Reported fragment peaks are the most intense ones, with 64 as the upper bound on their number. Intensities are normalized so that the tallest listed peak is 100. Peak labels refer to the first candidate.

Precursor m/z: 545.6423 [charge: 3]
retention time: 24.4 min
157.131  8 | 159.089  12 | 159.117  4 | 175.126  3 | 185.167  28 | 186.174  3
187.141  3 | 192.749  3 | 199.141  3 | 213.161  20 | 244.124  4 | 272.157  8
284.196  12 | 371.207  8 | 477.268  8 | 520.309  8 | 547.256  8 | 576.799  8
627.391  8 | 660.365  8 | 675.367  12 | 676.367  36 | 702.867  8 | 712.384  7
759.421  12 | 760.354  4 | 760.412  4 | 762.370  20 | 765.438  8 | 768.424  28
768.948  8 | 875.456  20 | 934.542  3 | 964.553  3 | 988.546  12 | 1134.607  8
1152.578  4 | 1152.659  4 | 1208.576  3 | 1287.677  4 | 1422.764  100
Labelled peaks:
1422.764: y13
676.367: y12²⁺
185.167: a2
768.424: y14²⁺
213.161: b2
762.370: y7
875.456: y8
284.196: b3
759.421: y14-H2O²⁺
988.546: y9
547.256: y5
702.867: y13-H2O²⁺
Top candidate: VLASLYILSKEEGGR 99%
Modifications: none | Error: +0.7 ppm | Intensity explained: 64% | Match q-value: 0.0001 | Observed mass: 1633.905 Da | Order not fixed by the main ion series: S4-Y6, S9-K10, E11-R15

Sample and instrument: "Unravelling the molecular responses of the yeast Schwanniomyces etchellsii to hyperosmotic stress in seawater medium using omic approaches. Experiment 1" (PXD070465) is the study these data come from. Conditions of this sample: organism: Schwanniomyces etchellsii; strain: CECT 11406; material: yeast cells. enzyme=trypsin. The data come from TripleTOF 6600+.